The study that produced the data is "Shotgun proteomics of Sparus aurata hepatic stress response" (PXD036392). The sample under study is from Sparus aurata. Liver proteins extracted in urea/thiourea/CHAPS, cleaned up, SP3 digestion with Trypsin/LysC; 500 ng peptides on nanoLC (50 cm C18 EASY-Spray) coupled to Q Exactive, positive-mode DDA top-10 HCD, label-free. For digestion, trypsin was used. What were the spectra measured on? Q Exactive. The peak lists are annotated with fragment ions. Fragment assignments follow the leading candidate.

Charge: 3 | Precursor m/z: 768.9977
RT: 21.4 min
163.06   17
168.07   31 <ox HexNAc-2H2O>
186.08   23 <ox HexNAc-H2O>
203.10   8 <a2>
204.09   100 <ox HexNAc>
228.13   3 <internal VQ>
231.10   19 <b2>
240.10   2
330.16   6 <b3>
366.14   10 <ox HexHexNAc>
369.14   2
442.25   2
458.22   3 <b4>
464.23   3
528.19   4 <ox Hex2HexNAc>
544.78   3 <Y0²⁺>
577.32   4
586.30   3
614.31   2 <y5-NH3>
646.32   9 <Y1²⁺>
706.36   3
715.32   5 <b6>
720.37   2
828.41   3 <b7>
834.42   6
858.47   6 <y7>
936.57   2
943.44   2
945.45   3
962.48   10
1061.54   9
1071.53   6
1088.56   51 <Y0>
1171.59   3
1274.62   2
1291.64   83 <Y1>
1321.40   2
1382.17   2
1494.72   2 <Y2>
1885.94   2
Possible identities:
#1 TEVQQELN[Glycan:HexNAc2Hex5]K	0.90
Elemental formula: C91H153N15O53
Precursor mass error: -1.1 ppm
Protein match: Hexose-6-phosphate dehydrogenase/glucose 1-dehydrogenase (H6PD, A0A671WC99)
Protein's organism: Sparus aurata
Neutral mass: 2303.971 Da
Order not fixed by the main ion series: T1-E2, Q5-E6, N8-K9